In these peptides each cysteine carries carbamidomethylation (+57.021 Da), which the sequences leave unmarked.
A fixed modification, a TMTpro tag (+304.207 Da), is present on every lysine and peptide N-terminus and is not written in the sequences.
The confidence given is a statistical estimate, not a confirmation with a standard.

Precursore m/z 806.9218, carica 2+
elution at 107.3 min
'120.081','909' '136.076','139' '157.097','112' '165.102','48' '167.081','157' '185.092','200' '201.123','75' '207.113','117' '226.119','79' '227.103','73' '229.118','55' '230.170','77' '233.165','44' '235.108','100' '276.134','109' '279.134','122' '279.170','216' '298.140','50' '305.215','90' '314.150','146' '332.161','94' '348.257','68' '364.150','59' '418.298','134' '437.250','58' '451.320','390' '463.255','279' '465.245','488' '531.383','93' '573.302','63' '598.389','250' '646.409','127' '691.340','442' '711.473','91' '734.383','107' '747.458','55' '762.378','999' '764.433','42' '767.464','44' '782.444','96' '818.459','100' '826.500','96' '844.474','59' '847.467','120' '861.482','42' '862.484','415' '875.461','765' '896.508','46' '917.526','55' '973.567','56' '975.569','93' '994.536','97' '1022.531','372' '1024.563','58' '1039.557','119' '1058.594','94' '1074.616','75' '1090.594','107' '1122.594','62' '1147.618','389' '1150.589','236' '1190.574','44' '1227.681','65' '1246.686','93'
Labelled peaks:
mz,ion
279.170,y2
463.255,y4
465.245,b1
691.340,b3
762.378,b4
875.461,b5
1022.531,b6
1150.589,b7
573.302,y5-H2O
437.250,a1
734.383,a4
847.467,a5
994.536,a6
1122.594,a7
157.097,int(PS-CO)
167.081,int(PS-H2O)
185.092,int(PS)
207.113,int(SF-CO)
226.119,int(QP)
227.103,int(PE)
235.108,int(SF)
276.134,int(FQ)
298.140,int(PEA)
314.150,int(PSF-H2O)
332.161,int(PSF)
120.081,Imm-F
305.215,intact tag
Peptide matches:
#1 CPEALFQPSFL (prob. 65%)
#2 CPEAIFQPSFL (prob. 30%)
Measured neutral mass: 1611.829 Da

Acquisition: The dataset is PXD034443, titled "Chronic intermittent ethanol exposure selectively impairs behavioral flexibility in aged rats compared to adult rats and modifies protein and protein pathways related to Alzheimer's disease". The sample originates from Rattus norvegicus. The sample: material: hippocampus; time: young adult (8 weeks old at start); tmt mix: ethanol gavage and water gavage rats; fraction: 7. Proteins were subjected to digestion with trypsin. Acquisition instrument: Q Exactive HF.